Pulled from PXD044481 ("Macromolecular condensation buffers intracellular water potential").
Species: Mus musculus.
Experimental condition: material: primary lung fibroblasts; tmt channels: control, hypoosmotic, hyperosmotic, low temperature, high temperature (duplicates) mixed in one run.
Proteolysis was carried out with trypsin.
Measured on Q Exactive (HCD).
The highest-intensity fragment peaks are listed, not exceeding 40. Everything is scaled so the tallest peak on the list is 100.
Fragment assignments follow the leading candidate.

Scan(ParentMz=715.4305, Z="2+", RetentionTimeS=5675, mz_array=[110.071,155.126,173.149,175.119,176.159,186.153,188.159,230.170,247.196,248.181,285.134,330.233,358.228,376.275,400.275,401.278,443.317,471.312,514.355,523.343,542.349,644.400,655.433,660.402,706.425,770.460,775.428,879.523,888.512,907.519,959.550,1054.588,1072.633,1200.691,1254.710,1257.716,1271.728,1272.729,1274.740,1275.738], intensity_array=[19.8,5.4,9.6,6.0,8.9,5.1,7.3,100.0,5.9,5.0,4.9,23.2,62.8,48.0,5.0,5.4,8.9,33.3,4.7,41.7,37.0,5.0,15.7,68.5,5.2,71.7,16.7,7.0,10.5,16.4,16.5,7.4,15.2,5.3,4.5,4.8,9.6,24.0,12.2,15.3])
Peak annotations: 110.071 = imm. H; 230.170 = intact tag; 285.134 = HF internal; 330.233 = a(1); 358.228 = b(1); 376.275 = y(1); 443.317 = a(2); 471.312 = b(2); 514.355 = a(3); 523.343 = y(2); 542.349 = b(3); 655.433 = b(4); 660.402 = y(3); 706.425 = parent-H2O²⁺; 770.460 = b(5); 775.428 = y(4); 879.523 = a(6); 888.512 = y(5); 907.519 = b(6); 959.550 = y(6); 1054.588 = b(7); 1072.633 = y(7)
Peptide matches: {"(tmt)-QLALDHFK(tmt)": "99%"}
Mods: a TMT 6/10/11-plex tag on the N-terminus and a TMT 6/10/11-plex tag on K8; Calculated mass: 1428.8495 Da; Bond coverage: 7 of 7; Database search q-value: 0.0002; Protein's organism: Mus musculus; Measured neutral mass: 1428.846 Da; Stretches of unproven order: none